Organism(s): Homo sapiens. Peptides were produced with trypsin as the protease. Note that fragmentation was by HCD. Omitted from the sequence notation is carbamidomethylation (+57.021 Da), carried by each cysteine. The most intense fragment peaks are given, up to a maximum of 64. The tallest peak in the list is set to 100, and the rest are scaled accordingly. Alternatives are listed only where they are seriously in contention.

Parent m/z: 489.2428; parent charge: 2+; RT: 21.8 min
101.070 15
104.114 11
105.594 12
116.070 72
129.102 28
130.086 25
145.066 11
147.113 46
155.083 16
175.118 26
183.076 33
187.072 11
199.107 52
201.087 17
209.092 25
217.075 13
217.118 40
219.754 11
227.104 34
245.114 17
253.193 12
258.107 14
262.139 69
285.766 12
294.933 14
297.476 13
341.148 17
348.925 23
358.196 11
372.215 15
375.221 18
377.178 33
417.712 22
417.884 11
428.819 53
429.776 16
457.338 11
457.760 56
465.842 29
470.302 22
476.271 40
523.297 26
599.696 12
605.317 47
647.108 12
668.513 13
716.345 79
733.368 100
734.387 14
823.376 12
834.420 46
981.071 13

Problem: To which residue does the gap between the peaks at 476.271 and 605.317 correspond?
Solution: The spacing comes out at 129.046. That corresponds to glutamate (E), residue mass 129.043.

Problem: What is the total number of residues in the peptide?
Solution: 8 residues.

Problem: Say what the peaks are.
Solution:
101.07	imm Q
116.07	a1
129.10	y1-H2O
130.09	y1-NH3
147.11	y1
217.12	a2
227.10	b2-H2O
245.11	b2
258.11	int(QE)
262.14	y2
358.20	y3-NH3
375.22	y3
417.71	y7++
476.27	y4
605.32	y5
716.35	b6
733.37	y6
834.42	y7

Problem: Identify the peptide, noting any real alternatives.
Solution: (+42.01)-TTQETIDK
Estimated probability: 99%

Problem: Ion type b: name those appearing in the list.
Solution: b2 and b6.

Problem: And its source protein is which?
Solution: Adipogenesis regulatory factor (ADIRF, Q15847), residues 49 to 56.

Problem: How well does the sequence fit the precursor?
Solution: Compared with the calculated m/z (489.2429), the error amounts to -0.3 ppm.